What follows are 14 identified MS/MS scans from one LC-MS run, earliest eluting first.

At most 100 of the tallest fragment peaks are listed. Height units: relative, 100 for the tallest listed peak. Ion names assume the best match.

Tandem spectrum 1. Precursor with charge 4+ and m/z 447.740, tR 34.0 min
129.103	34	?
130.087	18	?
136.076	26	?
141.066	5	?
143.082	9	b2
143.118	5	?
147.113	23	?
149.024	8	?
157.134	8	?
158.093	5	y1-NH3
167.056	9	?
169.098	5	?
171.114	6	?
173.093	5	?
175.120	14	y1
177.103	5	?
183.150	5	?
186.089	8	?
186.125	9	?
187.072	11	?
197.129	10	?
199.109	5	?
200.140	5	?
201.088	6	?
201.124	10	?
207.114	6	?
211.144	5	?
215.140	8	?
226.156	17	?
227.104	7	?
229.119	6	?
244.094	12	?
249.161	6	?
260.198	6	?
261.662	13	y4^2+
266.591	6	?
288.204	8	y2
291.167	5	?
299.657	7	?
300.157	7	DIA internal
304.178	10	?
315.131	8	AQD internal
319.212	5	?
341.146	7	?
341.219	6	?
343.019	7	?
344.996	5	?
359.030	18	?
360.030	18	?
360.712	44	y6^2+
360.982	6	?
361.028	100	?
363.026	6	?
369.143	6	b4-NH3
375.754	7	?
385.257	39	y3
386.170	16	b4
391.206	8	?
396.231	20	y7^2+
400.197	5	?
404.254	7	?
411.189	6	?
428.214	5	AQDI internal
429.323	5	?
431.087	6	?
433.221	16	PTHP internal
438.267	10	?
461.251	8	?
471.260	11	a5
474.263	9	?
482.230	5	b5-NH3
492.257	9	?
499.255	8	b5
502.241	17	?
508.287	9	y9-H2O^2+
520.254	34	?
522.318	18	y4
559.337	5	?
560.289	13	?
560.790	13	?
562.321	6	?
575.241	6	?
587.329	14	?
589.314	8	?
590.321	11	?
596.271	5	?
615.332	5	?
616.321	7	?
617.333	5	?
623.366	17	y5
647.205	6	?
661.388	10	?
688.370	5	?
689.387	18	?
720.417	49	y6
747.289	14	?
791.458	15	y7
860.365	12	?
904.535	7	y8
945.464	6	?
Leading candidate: AAQDIANAELAPTHPIR
How sure: secure
Not ruled out: none found
Theoretical neutral mass: 1786.9326 Da | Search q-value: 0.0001

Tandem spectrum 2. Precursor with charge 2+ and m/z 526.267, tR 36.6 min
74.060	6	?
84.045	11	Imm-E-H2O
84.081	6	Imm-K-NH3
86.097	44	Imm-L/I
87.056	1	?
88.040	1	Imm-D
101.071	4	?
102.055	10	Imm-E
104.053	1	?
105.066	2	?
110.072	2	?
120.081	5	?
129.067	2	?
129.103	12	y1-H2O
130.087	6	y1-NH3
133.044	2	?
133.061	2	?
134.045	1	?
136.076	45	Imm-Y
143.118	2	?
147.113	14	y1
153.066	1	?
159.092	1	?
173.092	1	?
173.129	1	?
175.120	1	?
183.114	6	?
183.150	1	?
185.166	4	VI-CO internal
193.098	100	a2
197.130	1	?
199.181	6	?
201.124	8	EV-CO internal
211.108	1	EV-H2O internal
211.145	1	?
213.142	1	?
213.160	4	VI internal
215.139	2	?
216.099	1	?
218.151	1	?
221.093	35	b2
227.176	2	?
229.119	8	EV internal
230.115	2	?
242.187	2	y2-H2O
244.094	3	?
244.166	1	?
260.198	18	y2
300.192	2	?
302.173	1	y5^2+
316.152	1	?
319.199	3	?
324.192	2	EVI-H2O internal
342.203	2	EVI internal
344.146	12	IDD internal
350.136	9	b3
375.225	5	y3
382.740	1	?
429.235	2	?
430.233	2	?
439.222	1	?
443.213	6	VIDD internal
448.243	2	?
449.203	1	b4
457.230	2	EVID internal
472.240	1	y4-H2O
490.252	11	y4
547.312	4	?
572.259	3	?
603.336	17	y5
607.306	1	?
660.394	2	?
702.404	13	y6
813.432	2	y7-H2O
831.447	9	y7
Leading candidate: GYEVIDDIK
How sure: secure
Not ruled out: none found
Theoretical neutral mass: 1050.5233 Da | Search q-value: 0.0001

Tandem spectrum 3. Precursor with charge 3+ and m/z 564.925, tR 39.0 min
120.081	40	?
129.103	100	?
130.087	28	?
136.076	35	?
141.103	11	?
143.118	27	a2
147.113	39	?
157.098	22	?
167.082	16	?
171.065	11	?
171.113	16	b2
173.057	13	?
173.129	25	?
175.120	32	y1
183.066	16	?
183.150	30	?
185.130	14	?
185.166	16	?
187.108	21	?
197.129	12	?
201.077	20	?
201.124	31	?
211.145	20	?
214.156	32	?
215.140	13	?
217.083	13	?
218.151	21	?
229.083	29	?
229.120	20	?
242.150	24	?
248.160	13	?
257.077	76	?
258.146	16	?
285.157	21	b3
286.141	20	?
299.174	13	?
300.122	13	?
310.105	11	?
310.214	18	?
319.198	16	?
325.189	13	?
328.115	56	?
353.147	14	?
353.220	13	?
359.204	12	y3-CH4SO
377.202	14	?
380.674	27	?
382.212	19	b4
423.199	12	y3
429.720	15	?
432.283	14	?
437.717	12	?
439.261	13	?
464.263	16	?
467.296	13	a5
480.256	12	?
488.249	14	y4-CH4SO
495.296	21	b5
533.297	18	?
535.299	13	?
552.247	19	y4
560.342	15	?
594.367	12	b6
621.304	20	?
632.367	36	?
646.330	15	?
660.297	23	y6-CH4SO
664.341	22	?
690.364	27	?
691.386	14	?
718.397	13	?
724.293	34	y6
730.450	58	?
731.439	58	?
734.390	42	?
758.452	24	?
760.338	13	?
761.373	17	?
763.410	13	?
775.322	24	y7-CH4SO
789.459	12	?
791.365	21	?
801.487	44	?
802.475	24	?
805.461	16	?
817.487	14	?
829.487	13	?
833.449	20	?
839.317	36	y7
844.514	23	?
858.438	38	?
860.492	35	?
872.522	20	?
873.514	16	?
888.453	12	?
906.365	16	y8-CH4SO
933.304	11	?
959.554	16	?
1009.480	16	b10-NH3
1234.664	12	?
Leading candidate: VANPIVEMDGDEM[Oxidation]TR
How sure: probable
Not ruled out: none found
Theoretical neutral mass: 1691.7495 Da | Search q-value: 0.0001

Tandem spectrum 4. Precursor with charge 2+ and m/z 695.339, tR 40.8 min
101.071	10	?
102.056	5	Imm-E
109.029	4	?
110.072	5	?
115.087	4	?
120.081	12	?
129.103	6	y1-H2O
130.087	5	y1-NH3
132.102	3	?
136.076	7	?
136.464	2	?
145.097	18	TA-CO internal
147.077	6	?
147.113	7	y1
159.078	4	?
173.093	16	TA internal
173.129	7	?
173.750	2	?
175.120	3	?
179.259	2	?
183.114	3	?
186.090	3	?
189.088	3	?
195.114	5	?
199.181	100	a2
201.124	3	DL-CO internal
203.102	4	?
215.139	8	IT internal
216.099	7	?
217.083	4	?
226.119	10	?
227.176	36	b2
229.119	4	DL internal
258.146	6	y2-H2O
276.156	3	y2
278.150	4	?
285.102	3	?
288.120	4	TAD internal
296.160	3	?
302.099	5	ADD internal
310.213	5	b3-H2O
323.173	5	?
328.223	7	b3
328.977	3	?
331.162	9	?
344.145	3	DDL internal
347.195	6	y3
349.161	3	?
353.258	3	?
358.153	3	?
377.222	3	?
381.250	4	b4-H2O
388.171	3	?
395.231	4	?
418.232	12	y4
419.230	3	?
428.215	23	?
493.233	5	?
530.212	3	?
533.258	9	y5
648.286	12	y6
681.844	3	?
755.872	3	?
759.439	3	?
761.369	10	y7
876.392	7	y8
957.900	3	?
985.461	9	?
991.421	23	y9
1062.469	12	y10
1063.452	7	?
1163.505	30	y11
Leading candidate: LITADDLDDAAEK
How sure: secure
Not ruled out: none found
Theoretical neutral mass: 1388.6671 Da | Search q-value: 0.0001

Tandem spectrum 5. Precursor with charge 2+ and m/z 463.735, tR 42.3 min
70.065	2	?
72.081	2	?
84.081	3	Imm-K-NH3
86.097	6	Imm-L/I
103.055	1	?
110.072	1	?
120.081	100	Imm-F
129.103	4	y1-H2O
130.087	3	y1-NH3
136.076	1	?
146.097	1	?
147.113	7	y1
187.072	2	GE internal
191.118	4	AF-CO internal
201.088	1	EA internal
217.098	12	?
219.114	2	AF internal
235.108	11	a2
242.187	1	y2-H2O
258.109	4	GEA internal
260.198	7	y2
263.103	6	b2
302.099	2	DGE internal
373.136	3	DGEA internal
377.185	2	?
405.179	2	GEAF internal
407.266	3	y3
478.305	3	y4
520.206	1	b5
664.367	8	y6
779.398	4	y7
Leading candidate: FDGEAFLK
How sure: secure
Not ruled out: none found
Theoretical neutral mass: 925.4545 Da | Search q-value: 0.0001

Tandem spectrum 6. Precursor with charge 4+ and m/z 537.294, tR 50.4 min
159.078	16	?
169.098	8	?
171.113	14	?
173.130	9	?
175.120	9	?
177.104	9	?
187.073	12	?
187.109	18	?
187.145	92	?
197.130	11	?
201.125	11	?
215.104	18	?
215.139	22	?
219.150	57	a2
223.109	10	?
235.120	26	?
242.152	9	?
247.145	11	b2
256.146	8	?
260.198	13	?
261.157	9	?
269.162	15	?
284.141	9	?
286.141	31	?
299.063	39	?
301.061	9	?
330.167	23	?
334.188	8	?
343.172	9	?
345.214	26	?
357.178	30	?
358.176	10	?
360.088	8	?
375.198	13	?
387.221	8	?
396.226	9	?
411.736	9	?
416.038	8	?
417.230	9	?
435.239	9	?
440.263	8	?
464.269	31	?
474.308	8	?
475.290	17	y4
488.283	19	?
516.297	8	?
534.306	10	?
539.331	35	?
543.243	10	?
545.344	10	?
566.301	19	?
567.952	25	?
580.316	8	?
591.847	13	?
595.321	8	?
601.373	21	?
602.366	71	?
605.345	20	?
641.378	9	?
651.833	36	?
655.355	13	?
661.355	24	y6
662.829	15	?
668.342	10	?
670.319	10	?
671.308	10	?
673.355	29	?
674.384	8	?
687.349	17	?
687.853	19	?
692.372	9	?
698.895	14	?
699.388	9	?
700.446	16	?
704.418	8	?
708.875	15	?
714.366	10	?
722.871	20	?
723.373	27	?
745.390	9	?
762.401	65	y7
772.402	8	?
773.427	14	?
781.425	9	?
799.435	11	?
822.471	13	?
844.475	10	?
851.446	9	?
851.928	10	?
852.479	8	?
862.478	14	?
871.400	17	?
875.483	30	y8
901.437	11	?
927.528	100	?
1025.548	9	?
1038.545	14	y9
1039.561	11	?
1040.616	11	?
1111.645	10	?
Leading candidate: FVPHVTVAVSAYLTADEAKK
How sure: probable
Not ruled out: none found
Theoretical neutral mass: 2145.1470 Da | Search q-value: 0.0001

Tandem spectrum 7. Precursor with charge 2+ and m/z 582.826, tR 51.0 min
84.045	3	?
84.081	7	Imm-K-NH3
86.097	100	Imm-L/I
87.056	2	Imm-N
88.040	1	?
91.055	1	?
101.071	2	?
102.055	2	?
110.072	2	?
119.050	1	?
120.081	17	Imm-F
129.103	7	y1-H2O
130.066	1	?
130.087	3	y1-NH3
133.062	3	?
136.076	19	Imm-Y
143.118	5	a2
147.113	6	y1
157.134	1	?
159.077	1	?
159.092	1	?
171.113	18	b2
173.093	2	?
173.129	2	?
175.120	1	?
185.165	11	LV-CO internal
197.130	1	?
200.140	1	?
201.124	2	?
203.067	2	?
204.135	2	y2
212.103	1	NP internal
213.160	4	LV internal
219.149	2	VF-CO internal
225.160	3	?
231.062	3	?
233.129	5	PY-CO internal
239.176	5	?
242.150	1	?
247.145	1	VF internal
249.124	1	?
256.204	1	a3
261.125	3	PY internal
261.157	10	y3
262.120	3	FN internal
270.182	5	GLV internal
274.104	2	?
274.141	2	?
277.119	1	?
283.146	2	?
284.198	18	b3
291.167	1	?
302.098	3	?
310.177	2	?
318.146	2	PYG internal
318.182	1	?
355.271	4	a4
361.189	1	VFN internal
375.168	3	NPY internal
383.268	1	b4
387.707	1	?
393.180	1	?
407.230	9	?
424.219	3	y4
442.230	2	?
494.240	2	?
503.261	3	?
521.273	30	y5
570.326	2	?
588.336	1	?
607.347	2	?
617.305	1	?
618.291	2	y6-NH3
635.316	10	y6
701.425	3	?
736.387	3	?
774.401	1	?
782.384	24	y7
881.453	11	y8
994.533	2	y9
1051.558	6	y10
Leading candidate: IGLVFNPYGGK
How sure: secure
Not ruled out: none found
Theoretical neutral mass: 1163.6339 Da | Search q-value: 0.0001

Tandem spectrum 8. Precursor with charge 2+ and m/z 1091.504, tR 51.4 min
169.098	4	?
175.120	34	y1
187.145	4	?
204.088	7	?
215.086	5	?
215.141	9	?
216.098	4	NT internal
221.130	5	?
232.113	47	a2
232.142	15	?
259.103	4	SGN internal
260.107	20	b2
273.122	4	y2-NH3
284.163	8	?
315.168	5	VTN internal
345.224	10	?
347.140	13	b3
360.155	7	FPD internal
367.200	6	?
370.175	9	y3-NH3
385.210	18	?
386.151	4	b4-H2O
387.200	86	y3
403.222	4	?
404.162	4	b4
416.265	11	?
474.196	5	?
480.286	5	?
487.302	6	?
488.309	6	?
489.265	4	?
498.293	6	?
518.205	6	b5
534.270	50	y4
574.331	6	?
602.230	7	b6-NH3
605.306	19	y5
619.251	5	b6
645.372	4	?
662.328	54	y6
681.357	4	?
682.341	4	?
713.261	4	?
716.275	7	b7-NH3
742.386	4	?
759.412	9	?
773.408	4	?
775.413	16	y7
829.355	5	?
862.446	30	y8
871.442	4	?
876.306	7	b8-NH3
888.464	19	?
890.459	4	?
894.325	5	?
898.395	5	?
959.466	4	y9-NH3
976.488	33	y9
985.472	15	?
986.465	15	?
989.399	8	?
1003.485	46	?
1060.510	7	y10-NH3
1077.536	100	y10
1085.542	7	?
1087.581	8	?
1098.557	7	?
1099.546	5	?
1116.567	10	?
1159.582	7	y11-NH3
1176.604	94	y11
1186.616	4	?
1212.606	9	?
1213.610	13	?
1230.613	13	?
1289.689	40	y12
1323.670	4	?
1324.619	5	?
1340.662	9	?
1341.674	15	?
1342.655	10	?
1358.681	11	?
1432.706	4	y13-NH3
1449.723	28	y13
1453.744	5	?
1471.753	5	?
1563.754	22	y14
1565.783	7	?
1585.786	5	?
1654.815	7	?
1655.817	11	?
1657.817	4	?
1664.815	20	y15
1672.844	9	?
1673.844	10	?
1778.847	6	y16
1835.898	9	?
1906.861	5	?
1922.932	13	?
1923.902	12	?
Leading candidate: C[Carbamidomethyl]VSGNTNC[Carbamidomethyl]IVTNSLGAFPDR
How sure: secure
Not ruled out: none found
Theoretical neutral mass: 2180.9943 Da | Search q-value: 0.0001

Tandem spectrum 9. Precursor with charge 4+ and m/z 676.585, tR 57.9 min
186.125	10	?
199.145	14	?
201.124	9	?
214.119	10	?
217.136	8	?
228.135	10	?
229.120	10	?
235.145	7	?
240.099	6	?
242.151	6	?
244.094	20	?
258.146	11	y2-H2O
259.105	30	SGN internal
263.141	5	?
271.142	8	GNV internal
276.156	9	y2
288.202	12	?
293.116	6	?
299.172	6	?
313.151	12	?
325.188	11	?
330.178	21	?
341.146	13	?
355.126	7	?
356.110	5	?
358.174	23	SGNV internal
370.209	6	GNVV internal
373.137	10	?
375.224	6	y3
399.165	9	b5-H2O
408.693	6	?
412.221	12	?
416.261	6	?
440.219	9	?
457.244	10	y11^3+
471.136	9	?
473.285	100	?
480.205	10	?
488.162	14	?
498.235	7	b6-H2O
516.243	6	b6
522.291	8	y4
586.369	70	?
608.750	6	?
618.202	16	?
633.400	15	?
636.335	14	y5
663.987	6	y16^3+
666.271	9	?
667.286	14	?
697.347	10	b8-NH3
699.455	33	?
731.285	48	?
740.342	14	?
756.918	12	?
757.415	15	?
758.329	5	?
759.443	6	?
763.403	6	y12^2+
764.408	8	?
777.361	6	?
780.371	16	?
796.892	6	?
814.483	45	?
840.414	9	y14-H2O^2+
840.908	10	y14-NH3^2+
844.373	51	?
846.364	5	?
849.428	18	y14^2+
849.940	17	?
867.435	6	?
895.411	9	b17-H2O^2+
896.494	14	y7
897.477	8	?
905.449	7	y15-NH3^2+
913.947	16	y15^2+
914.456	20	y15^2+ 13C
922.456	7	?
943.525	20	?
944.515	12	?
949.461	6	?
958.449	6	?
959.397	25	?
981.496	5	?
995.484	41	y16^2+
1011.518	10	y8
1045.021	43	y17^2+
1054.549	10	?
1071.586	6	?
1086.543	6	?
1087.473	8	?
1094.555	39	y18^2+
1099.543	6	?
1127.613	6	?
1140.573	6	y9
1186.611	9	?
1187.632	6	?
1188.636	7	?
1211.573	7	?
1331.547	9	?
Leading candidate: SASGNVVVYEGDRTKEDFINFVEK
How sure: secure
Not ruled out: none found
Theoretical neutral mass: 2702.3188 Da | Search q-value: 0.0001

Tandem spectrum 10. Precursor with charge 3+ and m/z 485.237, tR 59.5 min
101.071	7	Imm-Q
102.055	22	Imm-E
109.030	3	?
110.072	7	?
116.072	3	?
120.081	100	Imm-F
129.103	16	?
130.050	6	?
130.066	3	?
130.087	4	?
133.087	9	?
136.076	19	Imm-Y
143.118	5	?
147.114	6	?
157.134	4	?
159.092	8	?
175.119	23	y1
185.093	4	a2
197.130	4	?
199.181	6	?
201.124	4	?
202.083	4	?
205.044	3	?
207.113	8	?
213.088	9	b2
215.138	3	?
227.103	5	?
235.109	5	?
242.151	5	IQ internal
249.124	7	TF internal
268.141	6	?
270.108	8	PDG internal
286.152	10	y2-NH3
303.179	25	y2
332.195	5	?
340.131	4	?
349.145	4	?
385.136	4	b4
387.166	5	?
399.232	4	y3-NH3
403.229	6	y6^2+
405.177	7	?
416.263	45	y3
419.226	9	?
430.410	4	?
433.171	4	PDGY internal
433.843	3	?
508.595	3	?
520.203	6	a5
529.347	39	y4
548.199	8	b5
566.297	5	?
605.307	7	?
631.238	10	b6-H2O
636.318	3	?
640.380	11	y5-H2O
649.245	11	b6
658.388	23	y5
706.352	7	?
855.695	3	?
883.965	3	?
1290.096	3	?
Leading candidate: DPDGYTFELIQR
How sure: secure
Not ruled out: none found
Theoretical neutral mass: 1452.6885 Da | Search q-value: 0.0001

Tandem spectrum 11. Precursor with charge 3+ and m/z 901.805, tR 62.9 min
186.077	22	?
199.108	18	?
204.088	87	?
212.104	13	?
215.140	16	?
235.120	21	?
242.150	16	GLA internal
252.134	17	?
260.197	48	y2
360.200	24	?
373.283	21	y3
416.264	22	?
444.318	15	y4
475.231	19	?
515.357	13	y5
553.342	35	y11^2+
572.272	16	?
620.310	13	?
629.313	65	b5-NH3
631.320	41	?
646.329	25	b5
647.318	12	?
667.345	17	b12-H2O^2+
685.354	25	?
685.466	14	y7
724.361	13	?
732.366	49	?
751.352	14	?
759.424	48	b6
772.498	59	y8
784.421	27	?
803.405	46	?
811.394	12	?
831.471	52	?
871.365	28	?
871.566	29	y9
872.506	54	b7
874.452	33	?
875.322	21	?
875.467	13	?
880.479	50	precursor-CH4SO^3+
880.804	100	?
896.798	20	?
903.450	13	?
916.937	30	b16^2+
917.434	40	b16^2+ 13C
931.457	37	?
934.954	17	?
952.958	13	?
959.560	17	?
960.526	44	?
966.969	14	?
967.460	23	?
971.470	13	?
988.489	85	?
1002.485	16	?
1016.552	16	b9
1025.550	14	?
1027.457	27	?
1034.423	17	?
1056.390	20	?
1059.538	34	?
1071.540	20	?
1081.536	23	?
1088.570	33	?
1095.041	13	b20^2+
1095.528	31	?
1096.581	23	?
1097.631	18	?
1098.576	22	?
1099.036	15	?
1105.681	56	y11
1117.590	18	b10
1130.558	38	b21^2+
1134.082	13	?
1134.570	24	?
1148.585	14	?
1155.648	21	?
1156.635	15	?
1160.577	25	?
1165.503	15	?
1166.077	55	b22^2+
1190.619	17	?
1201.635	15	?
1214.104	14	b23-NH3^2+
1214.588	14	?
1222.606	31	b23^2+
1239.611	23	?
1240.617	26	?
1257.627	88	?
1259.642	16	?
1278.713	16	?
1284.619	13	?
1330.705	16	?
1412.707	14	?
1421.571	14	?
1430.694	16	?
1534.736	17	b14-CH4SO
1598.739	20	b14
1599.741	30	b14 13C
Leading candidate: RVEFNIISGTSM[Oxidation]SC[Carbamidomethyl]PHVSGLAALLK
How sure: secure
Not ruled out: none found
Theoretical neutral mass: 2702.3884 Da | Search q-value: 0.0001

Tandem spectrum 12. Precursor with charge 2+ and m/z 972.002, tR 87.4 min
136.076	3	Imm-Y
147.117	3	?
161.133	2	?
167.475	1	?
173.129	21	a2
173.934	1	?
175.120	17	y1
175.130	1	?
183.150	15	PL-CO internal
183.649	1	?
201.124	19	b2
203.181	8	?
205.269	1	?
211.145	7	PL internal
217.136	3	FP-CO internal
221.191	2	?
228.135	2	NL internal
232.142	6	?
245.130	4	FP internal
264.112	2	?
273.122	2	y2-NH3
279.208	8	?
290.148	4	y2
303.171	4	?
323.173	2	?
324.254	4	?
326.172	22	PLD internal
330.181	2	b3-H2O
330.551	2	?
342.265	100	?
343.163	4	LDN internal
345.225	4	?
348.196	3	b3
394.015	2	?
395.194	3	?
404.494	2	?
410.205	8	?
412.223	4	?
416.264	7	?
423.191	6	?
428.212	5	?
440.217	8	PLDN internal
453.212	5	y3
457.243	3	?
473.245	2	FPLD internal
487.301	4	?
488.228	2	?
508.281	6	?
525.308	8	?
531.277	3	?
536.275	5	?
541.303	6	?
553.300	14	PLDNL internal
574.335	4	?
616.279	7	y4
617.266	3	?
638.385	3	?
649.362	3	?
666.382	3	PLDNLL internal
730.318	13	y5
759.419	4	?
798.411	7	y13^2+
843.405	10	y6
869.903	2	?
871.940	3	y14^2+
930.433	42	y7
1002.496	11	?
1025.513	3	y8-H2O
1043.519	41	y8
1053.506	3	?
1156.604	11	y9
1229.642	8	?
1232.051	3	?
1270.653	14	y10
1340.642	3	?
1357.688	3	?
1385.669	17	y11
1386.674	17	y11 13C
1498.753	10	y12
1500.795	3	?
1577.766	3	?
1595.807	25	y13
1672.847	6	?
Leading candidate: SLFPLDNLLSLNYYDR
How sure: secure
Not ruled out: none found
Theoretical neutral mass: 1941.9836 Da | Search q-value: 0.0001

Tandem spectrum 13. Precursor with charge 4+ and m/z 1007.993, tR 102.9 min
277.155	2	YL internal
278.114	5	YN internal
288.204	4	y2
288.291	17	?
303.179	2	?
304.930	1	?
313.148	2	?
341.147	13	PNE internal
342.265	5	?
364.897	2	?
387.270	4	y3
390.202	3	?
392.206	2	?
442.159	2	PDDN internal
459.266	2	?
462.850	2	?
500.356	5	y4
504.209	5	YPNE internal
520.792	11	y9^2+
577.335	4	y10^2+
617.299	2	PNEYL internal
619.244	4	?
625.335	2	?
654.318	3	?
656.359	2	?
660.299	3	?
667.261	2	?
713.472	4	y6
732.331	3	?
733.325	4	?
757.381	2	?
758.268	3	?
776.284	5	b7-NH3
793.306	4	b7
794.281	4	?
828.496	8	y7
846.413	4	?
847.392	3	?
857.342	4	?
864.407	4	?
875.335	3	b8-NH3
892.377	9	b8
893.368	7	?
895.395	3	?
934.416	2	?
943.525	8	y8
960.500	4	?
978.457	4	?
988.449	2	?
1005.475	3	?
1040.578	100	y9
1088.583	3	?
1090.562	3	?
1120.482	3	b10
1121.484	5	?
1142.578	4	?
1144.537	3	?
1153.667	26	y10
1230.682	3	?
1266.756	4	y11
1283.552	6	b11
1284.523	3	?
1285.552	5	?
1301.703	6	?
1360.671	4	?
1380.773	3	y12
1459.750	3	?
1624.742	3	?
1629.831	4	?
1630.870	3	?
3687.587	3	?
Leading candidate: NGDTEEFVIDYPNEYLISVEGTYNILPDDNVLVIR
How sure: probable
Not ruled out: none found
Theoretical neutral mass: 4027.9579 Da | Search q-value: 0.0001

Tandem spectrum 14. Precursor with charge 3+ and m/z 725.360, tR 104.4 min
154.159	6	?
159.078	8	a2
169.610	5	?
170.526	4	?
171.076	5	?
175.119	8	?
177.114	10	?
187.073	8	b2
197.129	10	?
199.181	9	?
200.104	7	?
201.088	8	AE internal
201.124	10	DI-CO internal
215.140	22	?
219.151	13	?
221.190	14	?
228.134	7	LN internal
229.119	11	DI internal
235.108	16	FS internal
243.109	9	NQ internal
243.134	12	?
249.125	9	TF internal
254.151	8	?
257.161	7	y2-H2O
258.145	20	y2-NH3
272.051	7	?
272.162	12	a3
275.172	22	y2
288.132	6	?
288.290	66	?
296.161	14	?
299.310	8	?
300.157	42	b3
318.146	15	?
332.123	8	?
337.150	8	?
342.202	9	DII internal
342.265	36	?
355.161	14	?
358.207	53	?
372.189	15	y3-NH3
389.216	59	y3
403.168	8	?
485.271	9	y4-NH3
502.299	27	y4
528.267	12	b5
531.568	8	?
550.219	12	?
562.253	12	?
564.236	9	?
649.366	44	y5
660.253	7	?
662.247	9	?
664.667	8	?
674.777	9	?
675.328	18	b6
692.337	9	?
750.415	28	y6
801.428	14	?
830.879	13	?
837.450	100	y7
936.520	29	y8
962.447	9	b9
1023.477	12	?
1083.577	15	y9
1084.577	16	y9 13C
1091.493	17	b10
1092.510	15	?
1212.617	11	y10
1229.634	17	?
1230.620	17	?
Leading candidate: ADIIDFSAEEFVSTFLNQK
How sure: secure
Not ruled out: none found
Theoretical neutral mass: 2173.0579 Da | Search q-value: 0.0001 | Protein: (thale cress) hypothetical protein (At4g07820, A0A654FMC7) | Position in protein: 83-101

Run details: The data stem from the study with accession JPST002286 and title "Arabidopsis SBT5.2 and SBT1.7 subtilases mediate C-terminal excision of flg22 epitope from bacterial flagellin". Sample details: organism: Arabidopsis thaliana; strain: Columbia; material: submerged culture medium; genotype: wild type; medium: B5 liquid medium with 1% sucrose; extract: Lys-C/trypsin digest. The digestion used trypsin. Spectra were recorded on Q Exactive using HCD fragmentation.